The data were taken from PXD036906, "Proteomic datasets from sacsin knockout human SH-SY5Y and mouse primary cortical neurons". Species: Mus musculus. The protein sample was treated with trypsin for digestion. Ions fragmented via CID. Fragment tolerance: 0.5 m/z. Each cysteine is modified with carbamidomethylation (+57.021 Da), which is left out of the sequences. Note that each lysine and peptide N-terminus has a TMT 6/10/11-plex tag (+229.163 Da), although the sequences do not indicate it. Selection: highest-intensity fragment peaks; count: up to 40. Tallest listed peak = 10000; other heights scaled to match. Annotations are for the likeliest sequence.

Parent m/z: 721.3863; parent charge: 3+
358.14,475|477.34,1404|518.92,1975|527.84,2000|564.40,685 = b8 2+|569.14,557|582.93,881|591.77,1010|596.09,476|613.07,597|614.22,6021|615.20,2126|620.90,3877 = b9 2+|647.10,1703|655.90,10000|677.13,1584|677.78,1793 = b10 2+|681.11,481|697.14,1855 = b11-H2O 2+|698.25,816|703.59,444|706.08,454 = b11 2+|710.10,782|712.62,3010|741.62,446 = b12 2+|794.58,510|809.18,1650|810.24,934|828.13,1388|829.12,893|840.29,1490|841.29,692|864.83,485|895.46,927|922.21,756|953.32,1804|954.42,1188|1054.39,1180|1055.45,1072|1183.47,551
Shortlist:
* LSPGEWNNLIGATYIER (prob. 0.60)
Precursor neutral mass: 2161.137 Da